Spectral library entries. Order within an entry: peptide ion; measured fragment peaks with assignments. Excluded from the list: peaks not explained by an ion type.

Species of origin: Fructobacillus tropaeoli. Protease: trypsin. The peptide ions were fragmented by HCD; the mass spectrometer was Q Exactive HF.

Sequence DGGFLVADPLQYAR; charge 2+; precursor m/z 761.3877
86.097(999) Imm-L/I, 120.081(857) Imm-F, 72.081(692) Imm-V, 377.145(538) b4+, 747.414(518) y6+, 230.077(499) b3+, 349.150(331) a4+, 490.229(207) b5+,
185.165(160) int LV-CO, 70.066(147) Imm-P, 462.234(132) a5+, 175.119(127) y1+, 136.076(126) Imm-Y, 262.118(112) int GGF, 213.159(97) int LV, 173.055(93) b2+,
84.045(75) Imm-Q-NH3, 375.202(69) int GGFL, 409.217(61) y3+, 472.217(57) b5-H2O+, 261.158(57) int FL
Assignment confidence: 99%

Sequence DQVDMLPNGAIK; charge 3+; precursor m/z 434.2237
86.097(999) Imm-L/I, 70.066(440) Imm-P, 244.092(285) b2+, 599.350(201) y6+, 104.053(191) Imm-M, 72.081(151) Imm-V, 458.188(146) b4+, 340.162(146) int PNGA,
147.112(140) y1+, 129.102(130) y1-H2O+, 84.081(119) Imm-K-NH3, 130.086(79) y1-NH3+, 388.254(61) y4+, 269.123(59) int PNG, 502.294(54) y5+, 212.103(49) int PN,
243.109(48) int NGA, 343.160(48) b3+, 453.247(48) int PNGAI, 88.040(48) a1+, 441.162(44) b4-NH3+, 227.066(40) b2-NH3+, 84.045(36) Imm-Q-NH3, 260.197(34) y2+
Assignment confidence: 99%

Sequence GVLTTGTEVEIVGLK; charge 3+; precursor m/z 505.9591
72.081(999) Imm-V, 86.097(796) Imm-L/I, 129.102(679) a2+, 84.045(305) Imm-E-H2O, 157.097(199) b2+, 317.218(189) y3+, 102.055(186) Imm-E, 416.287(144) y4+,
147.113(129) y1+, 658.413(113) y6+, 74.061(106) y1++, 84.081(104) Imm-K-NH3, 529.372(98) y5+, 130.086(92) y1-NH3+, 215.139(72) int LT, 270.182(67) b3+,
187.144(67) int LT-CO, 201.124(52) int EV-CO, 229.118(48) int EV, 757.481(45) y7+, 197.128(41) int LT-H2O, 203.102(41) int TT, 260.197(39) y2+, 159.076(35) int TG,
243.134(31) int EI
Assignment confidence: 99%

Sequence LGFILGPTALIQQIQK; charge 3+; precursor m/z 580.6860
86.097(999) Imm-L/I, 120.081(258) Imm-F, 70.066(179) Imm-P, 318.181(131) b3+, 147.113(96) y1+, 101.071(71) Imm-Q, 171.112(66) b2+, 644.373(63) y5+,
129.102(61) y1-H2O+, 84.045(60) Imm-Q-NH3, 130.086(59) y1-NH3+, 242.150(56) int IQ, 370.208(52) int IQQ, 275.171(52) y2+, 84.081(52) Imm-K-NH3, 431.265(50) b4+,
403.271(48) a4+, 627.349(46) y5-NH3+, 258.145(44) y2-NH3+, 388.256(44) y3+, 757.454(40) y6+, 143.118(32) a2+, 257.162(26) y2-H2O+, 127.087(23) int GP-CO,
155.082(23) int GP
Assignment confidence: 99%

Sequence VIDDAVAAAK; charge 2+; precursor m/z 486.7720
86.097(999) Imm-L/I, 185.165(905) a2+, 72.081(778) Imm-V, 760.383(161) y8+, 360.223(135) y4+, 213.160(133) b2+, 289.187(112) y3+, 302.098(99) int DDA,
147.112(75) y1+, 401.166(70) int DDAV, 218.150(62) y2+, 530.330(54) y6+, 129.103(54) y1-H2O+, 645.350(50) y7+, 459.291(35) y5+, 286.139(31) int DAV,
84.081(27) Imm-K-NH3, 242.149(25) int AVA, 231.061(24) int DD, 130.087(22) y1-NH3+, 229.118(20) int ID, 357.177(18) int DAVA, 873.460(18) y9+, 171.113(14) int AV
Assignment confidence: 99%